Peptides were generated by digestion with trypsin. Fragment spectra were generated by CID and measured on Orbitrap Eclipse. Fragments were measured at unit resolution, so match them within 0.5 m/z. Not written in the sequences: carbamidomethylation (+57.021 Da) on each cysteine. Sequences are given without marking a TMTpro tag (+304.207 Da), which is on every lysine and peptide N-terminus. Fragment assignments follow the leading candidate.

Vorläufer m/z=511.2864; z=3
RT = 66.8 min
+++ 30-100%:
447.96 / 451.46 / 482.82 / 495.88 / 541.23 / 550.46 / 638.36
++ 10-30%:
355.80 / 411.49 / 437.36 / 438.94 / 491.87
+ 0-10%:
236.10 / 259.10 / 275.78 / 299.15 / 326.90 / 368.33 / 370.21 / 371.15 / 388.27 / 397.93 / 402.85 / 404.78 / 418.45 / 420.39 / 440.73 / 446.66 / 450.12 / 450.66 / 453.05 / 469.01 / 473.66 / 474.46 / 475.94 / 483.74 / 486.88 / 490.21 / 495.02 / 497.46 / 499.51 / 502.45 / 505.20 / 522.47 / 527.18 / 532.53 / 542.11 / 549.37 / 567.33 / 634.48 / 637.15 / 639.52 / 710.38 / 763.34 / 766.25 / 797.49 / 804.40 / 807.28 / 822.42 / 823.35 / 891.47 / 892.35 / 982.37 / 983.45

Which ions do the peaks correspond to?
275.78 is y2 2+, 355.80 is y3 2+, 368.33 is b4 2+, 402.85 is b5-H2O 2+, 411.49 is b5 2+, 438.94 is y5-H2O 2+, 447.96 is y5 2+, 451.46 is y1, 474.46 is y6-H2O 2+, 482.82 is b6-H2O 2+ or y6 2+, 491.87 is b6 2+, 541.23 is b7 2+ or y7 2+, 550.46 is y2, 567.33 is b2, 638.36 is b3, 639.52 is b3 M+1, 710.38 is y3, 822.42 is b5, 823.35 is b5 M+1, 982.37 is b6, 983.45 is b6 M+1

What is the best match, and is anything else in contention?
FDAPSCVK
Conf.: 0.99

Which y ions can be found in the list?
y1, y2, y3 and y5.